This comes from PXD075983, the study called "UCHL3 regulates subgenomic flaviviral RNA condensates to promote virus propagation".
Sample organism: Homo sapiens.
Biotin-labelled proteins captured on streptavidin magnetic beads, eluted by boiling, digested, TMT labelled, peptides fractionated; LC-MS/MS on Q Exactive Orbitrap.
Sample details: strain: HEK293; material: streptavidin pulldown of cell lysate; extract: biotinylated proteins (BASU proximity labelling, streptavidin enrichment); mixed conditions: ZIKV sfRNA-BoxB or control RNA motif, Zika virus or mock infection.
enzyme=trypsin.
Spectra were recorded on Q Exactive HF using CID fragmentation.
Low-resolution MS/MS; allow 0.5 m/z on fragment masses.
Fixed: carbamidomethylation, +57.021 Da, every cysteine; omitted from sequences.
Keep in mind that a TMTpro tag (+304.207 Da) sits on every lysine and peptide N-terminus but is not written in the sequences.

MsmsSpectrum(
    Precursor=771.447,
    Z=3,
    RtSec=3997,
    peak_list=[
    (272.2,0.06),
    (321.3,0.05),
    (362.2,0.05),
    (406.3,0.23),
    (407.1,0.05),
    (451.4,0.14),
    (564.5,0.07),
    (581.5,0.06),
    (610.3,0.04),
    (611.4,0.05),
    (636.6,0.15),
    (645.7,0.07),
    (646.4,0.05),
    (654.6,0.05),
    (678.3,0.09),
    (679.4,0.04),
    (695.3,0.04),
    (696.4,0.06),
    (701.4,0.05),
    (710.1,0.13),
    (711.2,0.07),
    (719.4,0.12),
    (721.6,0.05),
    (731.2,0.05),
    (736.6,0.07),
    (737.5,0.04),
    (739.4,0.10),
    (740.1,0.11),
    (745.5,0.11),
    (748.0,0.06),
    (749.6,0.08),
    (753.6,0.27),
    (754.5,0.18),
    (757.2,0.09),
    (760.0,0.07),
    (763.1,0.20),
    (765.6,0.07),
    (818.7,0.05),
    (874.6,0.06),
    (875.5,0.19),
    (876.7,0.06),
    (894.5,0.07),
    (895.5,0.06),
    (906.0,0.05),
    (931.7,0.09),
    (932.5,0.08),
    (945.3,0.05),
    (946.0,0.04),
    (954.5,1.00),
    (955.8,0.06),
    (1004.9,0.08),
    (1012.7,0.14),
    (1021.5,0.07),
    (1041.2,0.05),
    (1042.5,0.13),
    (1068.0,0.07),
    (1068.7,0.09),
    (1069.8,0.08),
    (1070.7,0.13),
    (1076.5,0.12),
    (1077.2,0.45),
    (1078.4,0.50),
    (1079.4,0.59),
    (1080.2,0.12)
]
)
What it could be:
  TPPKEEQSENLK (prob. 0.99)
Molecular formula: C83[13C]21H173N19[15N]6O32
Monoisotopic mass: 2311.3205 Da
Backbone bonds with an ion: 6 of 11
Order not fixed by the main ion series: P2-Q7
Annotated peaks:
406.3 b1
407.1 b1 M+1
451.4 y1
564.5 y2
636.6 y11³⁺
678.3 y3
679.4 y3 M+1
710.1 b7²⁺
753.6 b8²⁺
894.5 y5
931.7 b11²⁺
954.5 y11²⁺